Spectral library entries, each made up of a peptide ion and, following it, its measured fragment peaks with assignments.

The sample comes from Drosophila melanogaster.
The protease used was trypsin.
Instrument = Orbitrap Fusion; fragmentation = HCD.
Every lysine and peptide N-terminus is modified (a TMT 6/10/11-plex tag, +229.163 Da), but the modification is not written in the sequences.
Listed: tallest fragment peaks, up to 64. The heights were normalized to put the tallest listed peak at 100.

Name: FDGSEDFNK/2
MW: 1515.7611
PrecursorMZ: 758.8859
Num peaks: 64
120.081 2 imm(F)
136.076 2
173.149 3
175.119 5
175.156 2
176.159 5
186.153 5
188.159 7
229.166 3
230.170 100 whole tag
248.180 5
288.202 3
299.061 3
301.243 2
313.243 3
329.238 2
330.270 2
349.243 10 a1
359.028 2
360.243 2
376.275 24 y1
377.238 11 b1
394.265 2
395.248 1
420.280 3
445.260 2
463.307 2
473.291 4 y2-17
490.318 12 y2
492.265 39 b2
549.287 6 b3
558.343 2
608.323 6 a4
636.318 7 b4
637.386 31 y3
737.366 5 a5
749.882 5 prec-18^2
752.413 10 y4
765.360 9 b5
782.387 2
808.403 3
838.377 2
862.377 2 b6-18
868.383 2
880.387 43 b6
881.455 3 y5
968.488 4 y6
999.463 3 a7
1025.508 21 y7
1027.457 7 b7
1044.484 2
1113.502 2
1140.536 8 y8
1141.485 6
1142.484 8
1159.508 6
1188.650 2
1287.603 5
1341.623 4
1342.619 5
1344.626 5
1358.641 10
1359.641 23
1361.647 19
Conf.: near certain, 99%

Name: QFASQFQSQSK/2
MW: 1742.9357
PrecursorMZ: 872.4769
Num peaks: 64
120.081 2 imm(F)
158.136 3
173.149 4
176.160 12
186.153 3
188.159 9
216.098 5 int(SQ)
230.170 100 whole tag
247.196 7
276.134 4 int(QF)
330.233 32 a1
358.228 73 b1
363.166 3 int(SQF)
376.275 28 y1
434.203 3 int(FASQ)
463.307 35 y2
477.301 15 a2
505.296 41 b2
521.269 2
548.339 9 a3
574.338 5 y3-17
576.333 35 b3
591.366 17 y3
635.371 5 a4
645.355 4 b4-18
660.387 3 y4-18
663.365 22 b4
678.398 38 y4
680.392 9
763.429 10 a5
773.414 7 b5-18
788.446 3 y5-18
789.428 7 y5-17
791.424 31 b5
796.396 3
806.456 20 y5
863.469 3 prec-18^2
863.966 12 prec-17^2
864.463 19 prec-17^2 13C
910.497 7 a6
938.493 17 b6
953.524 22 y6
1038.556 4 a7
1064.560 4 y7-17
1066.551 15 b7
1081.583 7 y7
1151.591 2 y8-17
1153.584 6 b8
1168.614 15 y8
1239.651 9 y9
1240.655 11 y9 13C
1264.631 2
1281.642 4 b9
1282.643 5 b9 13C
1369.679 4
1386.720 10 y10
1387.724 12 y10 13C
1498.756 2
1514.778 2
1515.781 4
1569.794 7
1570.792 8
1586.812 16
1587.815 32
Conf.: near certain, 99%

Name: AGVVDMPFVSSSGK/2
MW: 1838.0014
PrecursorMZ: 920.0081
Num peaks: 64
120.081 2 imm(F)
136.075 2
173.149 2
175.119 5
176.159 3
186.153 3
188.159 4
217.133 3 int(PF-28)
229.166 2
230.170 64 whole tag
245.128 5 int(PF)
248.180 4
273.212 10 a1
301.207 14 b1
313.243 1
330.233 2 a2
343.254 2
344.196 3 int(PFV)
358.228 23 b2
375.198 2
376.168 2 int(MPF)
376.275 14 y1
429.301 23 a3
431.228 1 int(PFVS)
433.296 12 y2
457.296 37 b3
473.327 1
520.328 11 y3
528.369 4 a4
556.364 16 b4
573.390 2
589.349 1 y4-18
599.406 3
607.360 13 y4
670.389 4
671.391 100 b5
676.382 2 y5-18
693.389 1
694.392 31 y5
774.437 6 a6
793.460 11 y6
802.432 28 b6
879.456 1
880.454 2
882.462 2
899.484 4 b7
911.004 2 prec-18^2
911.503 3 prec-18^2 13C
940.528 5 y7
1011.495 2
1018.557 4 a8
1019.566 4 y8-18
1037.581 39 y8
1046.552 9 b8
1117.625 3 a9
1145.619 6 b9
1150.610 1 y9-18
1168.620 20 y9
1232.650 2 b10
1283.647 7 y10
1382.717 6 y11
1538.813 3 y13
1680.883 2
1681.878 8
Conf.: near certain, 99%

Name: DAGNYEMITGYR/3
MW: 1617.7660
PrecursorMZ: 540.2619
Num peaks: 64
136.076 63 imm(Y)
158.093 6 y1-17
172.116 2
175.119 15 y1
187.144 1 int(IT-28)
193.097 5 int(GY-28)
206.093 2
215.139 2 int(IT)
217.137 9 int(MI-28)
221.092 2 int(GY)
230.170 6 whole tag
233.092 5
245.132 2 int(MI)
261.089 1 int(EM)
265.118 2 int(YE-28)
265.679 2
290.114 3
293.113 4 int(YE)
321.156 8 y2-17
322.140 2 int(TGY)
338.183 3 y2
345.197 10 b1
353.173 3
360.167 2
375.685 2
376.276 2
378.177 7 y3-17
388.240 4 a2
395.204 20 y3
416.235 16 b2
433.298 3
445.261 1 a3
452.226 3
461.215 2
473.256 27 b3
478.241 2 y4-18
479.225 9 y4-17
480.266 2
490.283 3
496.252 58 y4
530.351 7
542.278 4
559.305 19 a4
581.314 2
586.296 2
587.299 100 b4
591.325 2 y5-18
592.309 2 y5-17
609.311 6
609.336 36 y5
674.405 1
705.341 1
722.368 20 y6-18
740.378 43 y6
750.364 31 b5
834.385 3
851.411 13 y7-18
862.380 5 b6-17
869.421 10 y7
879.407 38 b6
923.557 1
924.454 2
982.452 2 a7
1010.448 7 b7
Conf.: near certain, 99%